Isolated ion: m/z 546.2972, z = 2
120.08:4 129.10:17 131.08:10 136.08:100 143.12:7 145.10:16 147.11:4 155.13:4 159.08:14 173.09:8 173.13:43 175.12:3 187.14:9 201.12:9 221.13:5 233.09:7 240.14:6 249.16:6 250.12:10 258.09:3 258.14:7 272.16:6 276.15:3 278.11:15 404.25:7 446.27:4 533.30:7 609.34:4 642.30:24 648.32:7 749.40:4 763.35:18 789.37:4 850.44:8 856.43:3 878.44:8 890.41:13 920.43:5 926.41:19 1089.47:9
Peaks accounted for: y1 +K (147.11) | y2 +E (276.15) | y3 +K (404.25) | y1-H2O (129.10) | y2-H2O (258.14)
Top hit: KLENSDKEK isolated at M+1 (0.15) or QLNFVFTGR(+10) (0.10)
Different peptides fit this precursor.
Precursor neutral mass: 1090.580 Da (M+1 peak)

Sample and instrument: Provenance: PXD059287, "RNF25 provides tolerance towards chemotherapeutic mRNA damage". The biological material was derived from Homo sapiens. Experimental condition: strain: HAP1; material: cells; dose: 5 µM; time: 4 hours; extract: diGly (ubiquitin remnant) peptide enrichment. Peptides were produced with trypsin as the protease. Instrument: Q Exactive Plus; fragmentation: HCD.